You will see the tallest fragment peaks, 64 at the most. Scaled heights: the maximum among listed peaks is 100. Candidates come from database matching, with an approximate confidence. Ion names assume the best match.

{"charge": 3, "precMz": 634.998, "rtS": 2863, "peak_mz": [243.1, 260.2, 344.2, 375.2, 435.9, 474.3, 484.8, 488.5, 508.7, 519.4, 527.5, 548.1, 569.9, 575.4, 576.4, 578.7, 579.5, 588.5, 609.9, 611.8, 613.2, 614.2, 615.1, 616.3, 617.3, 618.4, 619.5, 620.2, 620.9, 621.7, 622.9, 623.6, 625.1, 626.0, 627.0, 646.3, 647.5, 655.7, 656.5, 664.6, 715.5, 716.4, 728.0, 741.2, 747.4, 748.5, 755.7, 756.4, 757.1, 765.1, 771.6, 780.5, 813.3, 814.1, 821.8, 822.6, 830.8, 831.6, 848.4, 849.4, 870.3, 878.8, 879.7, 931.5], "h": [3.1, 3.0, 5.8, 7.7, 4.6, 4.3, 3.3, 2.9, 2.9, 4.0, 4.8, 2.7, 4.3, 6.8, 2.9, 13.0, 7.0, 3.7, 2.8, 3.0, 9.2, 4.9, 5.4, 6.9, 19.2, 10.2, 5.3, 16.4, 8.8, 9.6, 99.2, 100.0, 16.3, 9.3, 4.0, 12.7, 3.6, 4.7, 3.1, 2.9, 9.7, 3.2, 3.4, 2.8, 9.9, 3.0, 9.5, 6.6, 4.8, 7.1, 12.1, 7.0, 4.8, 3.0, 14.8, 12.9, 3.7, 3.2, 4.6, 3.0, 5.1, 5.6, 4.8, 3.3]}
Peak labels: y2 at 260.2 | y3 at 375.2 | y4 at 474.3 | y5 at 575.4 | y6 at 646.3 | y7 at 747.4 | y8 at 848.4 | y12^2 at 588.5 | y16^2 at 780.5 | b2 at 243.1 | b3 at 344.2 | b6 at 613.2 | b12^2 at 578.7 | b15^2 at 715.5 | y16-H2O^2 at 771.6 | b13-H2O^2 at 620.2 | y5 isotope at 576.4 | b6 isotope at 614.2 | y6 isotope at 647.5 | y7 isotope at 748.5 | y8 isotope at 849.4
Top hit: IETPATN[+0.9840]AAGQTTATVDLK, 95%
Chemical formula: C80H135N21O32
Calculated monoisotopic mass: 1901.9582 Da
Explained intensity: 25%
Bonds covered: 11 of 18
Neutral mass: 1901.972 Da
Order not fixed by the main ion series: I1-E2, P4-T6, A8-Q11, L18-K19

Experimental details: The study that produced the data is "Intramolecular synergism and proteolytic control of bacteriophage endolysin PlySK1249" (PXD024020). Organisms in this study: Streptococcus agalactiae FSL S3-026 and Streptococcus dysgalactiae subsp. equisimilis SK1249. The study examines how the multidomain architecture of the Streptococcus dysgalactiae phage endolysin PlySK1249 (amidase, LysM binding and CHAP endopeptidase domains) contributes to lysis and how host cell wall proteases cleave it. LC-MS/MS was used for three purposes: peptidoglycan digests from the full enzyme and truncated constructs, gel bands of proteolysed endolysin, and size-exclusion fractions of a cell wall protein extract, to identify the proteases. The protein sample was treated with trypsin for digestion. The fragment scans are low resolution (about ±0.5 m/z).